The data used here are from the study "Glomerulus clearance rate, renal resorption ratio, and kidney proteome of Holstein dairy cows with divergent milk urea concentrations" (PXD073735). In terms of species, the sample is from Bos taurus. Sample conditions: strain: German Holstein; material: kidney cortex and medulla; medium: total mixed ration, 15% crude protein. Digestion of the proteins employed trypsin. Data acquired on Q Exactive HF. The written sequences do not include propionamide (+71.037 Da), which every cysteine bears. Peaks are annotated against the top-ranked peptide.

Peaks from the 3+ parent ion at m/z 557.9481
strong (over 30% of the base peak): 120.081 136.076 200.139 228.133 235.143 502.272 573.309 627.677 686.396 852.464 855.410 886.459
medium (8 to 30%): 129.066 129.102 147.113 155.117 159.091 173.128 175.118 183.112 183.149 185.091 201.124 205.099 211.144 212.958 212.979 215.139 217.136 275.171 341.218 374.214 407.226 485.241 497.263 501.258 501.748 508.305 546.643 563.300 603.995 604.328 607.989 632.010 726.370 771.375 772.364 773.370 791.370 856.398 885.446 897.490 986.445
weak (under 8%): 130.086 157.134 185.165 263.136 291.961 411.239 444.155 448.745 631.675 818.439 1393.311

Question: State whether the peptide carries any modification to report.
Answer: No reportable modification.

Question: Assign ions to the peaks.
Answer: y1 = 175.118; y3 = 374.214; y4 = 502.272; y5 = 573.309; y6 = 686.396; b5 = 563.300; b6 = 726.370; b7 = 855.410; b8 = 986.445; y4-NH3 = 485.241; immonium F = 120.081; immonium Y = 136.076

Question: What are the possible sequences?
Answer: KFMVGYEMLAQAQR
Certainty: 99%